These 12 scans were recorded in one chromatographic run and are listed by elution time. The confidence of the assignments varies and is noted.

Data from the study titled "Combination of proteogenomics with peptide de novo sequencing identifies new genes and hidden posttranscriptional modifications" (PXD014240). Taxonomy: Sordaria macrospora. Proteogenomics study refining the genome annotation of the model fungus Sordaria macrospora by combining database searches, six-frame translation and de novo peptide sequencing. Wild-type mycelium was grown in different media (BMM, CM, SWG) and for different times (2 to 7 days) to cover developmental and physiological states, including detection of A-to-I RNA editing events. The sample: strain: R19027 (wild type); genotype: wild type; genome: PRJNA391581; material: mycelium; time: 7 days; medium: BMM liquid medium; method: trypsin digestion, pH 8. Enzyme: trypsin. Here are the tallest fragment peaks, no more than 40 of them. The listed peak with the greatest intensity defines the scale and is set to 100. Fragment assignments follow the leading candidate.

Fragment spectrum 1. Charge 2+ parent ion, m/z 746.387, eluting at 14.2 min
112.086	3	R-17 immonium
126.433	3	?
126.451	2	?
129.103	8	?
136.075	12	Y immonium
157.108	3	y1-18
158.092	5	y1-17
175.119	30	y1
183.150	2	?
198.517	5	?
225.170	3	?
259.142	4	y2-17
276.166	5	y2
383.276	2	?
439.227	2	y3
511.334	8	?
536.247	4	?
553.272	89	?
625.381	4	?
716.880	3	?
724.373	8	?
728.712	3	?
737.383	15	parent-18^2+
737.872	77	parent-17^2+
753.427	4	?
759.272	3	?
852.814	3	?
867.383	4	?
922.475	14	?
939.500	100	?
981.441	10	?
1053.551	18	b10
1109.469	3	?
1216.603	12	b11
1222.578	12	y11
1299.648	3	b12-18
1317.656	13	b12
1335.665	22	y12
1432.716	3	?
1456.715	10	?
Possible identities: {"RLPANQTNASYTR": "90%"}
Chemical formula: C62H102N22O21
Species: Sordaria macrospora
Measured neutral mass: 1490.759 Da

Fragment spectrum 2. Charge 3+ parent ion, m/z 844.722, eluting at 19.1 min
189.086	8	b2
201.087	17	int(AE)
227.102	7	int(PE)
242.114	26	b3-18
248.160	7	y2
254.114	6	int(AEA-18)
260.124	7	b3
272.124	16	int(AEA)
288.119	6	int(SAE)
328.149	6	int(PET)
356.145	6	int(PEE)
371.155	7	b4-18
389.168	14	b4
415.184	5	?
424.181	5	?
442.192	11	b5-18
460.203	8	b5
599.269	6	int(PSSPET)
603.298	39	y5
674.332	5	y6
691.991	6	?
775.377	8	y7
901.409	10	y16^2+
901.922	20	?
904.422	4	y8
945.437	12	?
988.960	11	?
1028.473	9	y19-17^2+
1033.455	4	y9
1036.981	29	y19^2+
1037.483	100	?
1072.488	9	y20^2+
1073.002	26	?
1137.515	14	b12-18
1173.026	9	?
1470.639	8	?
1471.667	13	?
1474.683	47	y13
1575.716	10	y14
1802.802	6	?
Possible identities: {"TSAEAPSSPETPSKEEETAPEETK": "99%"}
Chemical formula: C104H166N26O47
Species: Sordaria macrospora
Measured neutral mass: 2531.144 Da

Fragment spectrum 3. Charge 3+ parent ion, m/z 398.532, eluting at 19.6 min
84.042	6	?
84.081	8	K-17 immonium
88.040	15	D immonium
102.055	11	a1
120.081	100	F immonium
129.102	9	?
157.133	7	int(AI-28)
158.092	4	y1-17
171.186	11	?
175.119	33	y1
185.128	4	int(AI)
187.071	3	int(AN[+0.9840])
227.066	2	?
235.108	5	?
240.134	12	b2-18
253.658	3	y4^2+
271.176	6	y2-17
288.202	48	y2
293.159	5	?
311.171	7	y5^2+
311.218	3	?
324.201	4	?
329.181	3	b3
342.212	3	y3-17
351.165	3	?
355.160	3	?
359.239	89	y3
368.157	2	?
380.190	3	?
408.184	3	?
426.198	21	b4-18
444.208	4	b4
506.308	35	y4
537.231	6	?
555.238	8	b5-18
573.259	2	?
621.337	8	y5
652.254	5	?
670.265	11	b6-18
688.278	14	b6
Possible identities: {"EKAN[+0.9840]EDFAIR": "99%"}
Chemical formula: C51H80N14O19
Species: Sordaria macrospora
Measured neutral mass: 1192.574 Da

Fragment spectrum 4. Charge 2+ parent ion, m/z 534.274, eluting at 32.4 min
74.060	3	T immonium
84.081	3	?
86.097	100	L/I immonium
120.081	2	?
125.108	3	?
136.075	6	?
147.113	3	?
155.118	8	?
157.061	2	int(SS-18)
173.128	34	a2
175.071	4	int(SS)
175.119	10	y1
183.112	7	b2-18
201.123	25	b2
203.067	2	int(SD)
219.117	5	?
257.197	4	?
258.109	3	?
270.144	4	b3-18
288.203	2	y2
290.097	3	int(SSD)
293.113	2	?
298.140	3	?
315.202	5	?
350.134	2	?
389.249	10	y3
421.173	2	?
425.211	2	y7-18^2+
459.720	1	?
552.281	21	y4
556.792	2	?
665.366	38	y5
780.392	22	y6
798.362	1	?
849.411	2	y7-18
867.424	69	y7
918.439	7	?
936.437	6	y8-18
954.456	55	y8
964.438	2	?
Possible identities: {"LSSDLM[+31.9898]TLR": "90%"}
Chemical formula: C43H78N12O17S
Species: Sordaria macrospora
Measured neutral mass: 1066.533 Da

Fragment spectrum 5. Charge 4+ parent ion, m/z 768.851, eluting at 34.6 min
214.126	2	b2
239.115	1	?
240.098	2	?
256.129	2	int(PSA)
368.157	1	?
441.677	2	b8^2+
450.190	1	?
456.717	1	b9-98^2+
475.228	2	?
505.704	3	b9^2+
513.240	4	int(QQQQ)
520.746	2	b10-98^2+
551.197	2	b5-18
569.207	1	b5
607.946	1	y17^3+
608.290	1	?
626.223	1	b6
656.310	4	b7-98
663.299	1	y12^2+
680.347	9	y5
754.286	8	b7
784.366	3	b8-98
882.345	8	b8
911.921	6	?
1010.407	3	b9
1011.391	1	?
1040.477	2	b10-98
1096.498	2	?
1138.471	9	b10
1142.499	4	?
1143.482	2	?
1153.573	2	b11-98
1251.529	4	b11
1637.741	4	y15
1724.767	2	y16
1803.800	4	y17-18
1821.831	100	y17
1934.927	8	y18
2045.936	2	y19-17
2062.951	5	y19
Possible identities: {"RGS[+79.9663]TSGQQQQIPSALQTGGEEGDYGRER": "65%", "RGSTS[+79.9663]GQQQQIPSALQTGGEEGDYGRER": "10%", "RGST[+79.9663]SGQQQQIPSALQTGGEEGDYGRER": "10%"}
Species: Sordaria macrospora
Measured neutral mass: 3071.375 Da

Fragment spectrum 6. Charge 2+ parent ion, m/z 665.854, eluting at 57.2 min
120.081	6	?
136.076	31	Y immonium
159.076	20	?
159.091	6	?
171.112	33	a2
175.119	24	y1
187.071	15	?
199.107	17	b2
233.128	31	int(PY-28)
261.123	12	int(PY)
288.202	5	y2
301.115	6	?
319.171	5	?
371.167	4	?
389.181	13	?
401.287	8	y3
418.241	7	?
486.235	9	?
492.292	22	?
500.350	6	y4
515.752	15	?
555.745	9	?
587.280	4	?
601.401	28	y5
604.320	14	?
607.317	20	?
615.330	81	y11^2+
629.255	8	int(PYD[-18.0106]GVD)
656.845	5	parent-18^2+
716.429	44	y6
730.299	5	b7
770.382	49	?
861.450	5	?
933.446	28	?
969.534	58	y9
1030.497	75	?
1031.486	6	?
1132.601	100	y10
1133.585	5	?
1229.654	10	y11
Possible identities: {"TPYD[-18.0106]GVDTVLIR": "85%"}
Chemical formula: C60H95N15O19
Species: Sordaria macrospora
Measured neutral mass: 1329.693 Da

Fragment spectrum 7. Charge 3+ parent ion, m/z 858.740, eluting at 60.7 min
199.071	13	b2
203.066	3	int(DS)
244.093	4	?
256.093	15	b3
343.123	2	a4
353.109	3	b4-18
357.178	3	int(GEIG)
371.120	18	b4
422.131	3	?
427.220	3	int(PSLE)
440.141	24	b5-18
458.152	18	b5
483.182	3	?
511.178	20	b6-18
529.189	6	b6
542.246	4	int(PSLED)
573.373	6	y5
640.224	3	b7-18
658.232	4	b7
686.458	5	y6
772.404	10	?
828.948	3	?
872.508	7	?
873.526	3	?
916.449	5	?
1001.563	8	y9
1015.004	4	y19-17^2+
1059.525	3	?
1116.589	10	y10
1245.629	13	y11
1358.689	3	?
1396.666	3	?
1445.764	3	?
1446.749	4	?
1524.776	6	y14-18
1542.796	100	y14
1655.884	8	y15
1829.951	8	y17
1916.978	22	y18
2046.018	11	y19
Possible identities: {"TN[-17.0265]GDSAESSSLPSLEDEGEIGQLKK": "75%"}
Measured neutral mass: 2573.198 Da

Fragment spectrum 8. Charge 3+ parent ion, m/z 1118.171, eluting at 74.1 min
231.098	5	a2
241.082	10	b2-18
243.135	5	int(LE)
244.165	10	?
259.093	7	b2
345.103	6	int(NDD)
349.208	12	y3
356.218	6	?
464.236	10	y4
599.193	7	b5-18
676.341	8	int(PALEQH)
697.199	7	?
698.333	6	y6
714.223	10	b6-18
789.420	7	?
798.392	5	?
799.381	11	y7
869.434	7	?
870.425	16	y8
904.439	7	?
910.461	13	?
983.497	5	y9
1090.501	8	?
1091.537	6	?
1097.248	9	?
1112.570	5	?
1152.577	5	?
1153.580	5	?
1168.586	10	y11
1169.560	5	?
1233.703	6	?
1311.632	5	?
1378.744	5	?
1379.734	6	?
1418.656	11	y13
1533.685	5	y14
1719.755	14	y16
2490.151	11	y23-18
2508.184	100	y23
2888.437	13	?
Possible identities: {"EEENDDLPALEQHIDADYSGQLATSFN[+0.9840]TTK": "90%"}
Chemical formula: C142H214N36O58
Species: Sordaria macrospora
Measured neutral mass: 3351.491 Da

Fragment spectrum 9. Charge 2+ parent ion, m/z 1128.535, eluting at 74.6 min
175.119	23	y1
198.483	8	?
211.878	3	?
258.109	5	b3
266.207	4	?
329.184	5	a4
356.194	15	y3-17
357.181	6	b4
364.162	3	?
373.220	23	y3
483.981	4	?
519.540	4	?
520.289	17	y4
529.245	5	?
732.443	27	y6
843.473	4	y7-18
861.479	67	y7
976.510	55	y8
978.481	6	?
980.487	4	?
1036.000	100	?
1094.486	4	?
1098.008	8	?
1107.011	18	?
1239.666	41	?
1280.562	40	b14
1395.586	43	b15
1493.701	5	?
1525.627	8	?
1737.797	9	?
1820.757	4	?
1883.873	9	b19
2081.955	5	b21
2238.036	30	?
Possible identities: {"ADAVVNATGVGMGDDELVFPTR plus a sodium ion in place of a proton (+21.982 Da), site not determined": "40%"}
Measured neutral mass: 2255.055 Da

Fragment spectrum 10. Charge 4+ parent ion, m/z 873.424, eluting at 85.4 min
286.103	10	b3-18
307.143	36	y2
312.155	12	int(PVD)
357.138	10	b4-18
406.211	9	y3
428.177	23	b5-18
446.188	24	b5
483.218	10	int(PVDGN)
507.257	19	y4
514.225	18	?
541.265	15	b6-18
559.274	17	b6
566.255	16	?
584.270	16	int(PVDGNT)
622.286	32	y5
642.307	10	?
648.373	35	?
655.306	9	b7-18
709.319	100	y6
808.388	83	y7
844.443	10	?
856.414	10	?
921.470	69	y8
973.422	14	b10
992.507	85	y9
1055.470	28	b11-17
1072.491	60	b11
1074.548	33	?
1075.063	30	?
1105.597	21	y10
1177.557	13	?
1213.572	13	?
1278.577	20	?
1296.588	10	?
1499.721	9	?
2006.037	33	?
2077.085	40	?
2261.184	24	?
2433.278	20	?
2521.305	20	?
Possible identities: {"SESAAINGENVPVDGNTAIADTGTTLALVSDTVC[+57.0215]K": "90%"}
Chemical formula: C144H240N40O58S
Species: Sordaria macrospora
Measured neutral mass: 3489.667 Da

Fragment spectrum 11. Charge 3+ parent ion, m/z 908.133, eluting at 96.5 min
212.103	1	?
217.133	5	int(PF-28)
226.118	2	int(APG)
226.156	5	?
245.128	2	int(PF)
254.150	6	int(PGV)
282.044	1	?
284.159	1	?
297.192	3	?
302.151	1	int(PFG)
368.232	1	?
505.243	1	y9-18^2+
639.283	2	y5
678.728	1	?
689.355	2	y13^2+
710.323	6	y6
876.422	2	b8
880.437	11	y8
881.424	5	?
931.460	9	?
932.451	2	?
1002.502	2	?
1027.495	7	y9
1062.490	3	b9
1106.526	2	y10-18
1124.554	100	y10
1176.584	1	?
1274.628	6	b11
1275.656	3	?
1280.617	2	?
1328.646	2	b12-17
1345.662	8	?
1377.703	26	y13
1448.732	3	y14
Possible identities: {"LKN[+0.9840]GYGNQWLVAPGVPFGLAFMGER": "65%", "LKNGYGN[+0.9840]QWLVAPGVPFGLAFMGER": "10%"}
Measured neutral mass: 2721.377 Da

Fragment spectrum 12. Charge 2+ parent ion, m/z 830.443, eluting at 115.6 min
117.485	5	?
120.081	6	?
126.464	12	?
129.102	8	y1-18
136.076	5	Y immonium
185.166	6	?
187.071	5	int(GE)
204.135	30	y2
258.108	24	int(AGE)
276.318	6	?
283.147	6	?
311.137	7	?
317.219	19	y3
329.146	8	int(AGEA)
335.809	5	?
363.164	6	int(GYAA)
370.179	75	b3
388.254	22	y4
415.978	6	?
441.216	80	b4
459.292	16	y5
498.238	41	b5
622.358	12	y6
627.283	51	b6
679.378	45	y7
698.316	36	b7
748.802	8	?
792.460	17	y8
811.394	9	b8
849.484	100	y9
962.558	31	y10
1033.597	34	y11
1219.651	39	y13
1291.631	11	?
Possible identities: {"C[+39.9949]LLAGEALGLGYAALGK": "70%"}
Measured neutral mass: 1658.871 Da